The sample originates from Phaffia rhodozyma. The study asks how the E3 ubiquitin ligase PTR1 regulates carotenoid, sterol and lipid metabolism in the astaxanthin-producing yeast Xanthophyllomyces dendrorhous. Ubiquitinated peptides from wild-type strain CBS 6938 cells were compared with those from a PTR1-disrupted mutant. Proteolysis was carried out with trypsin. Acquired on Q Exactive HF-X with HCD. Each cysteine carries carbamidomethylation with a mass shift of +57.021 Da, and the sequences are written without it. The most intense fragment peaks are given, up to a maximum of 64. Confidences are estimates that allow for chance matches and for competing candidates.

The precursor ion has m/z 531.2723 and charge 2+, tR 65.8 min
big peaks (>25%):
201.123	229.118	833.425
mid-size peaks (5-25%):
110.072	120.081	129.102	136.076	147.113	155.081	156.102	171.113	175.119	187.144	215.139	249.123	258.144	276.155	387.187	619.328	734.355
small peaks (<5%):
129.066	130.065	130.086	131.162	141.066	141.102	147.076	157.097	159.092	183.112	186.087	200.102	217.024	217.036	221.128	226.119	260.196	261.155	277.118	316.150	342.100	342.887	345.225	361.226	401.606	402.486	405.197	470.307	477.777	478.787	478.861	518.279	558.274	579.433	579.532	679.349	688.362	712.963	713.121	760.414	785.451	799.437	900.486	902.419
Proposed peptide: DIVDTLEEK [0.99]
PTMs: none
Error: +1.2 ppm
Matched intensity: 58%
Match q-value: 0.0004
Neutral mass: 1060.530 Da
Order not shown by the fragments: D1-I2
Peaks accounted for: 201.123 = a2, 833.425 = y7, 229.118 = b2, 734.355 = y6, 129.102 = y1-18, 619.328 = y5, 147.113 = y1, 187.144 = internal-TL-28, 215.139 = internal-TL, 276.155 = y2, 258.144 = y2-18, 387.187 = y3-18, 405.197 = y3, 130.086 = y1-17, 316.150 = internal-VDT, 518.279 = y4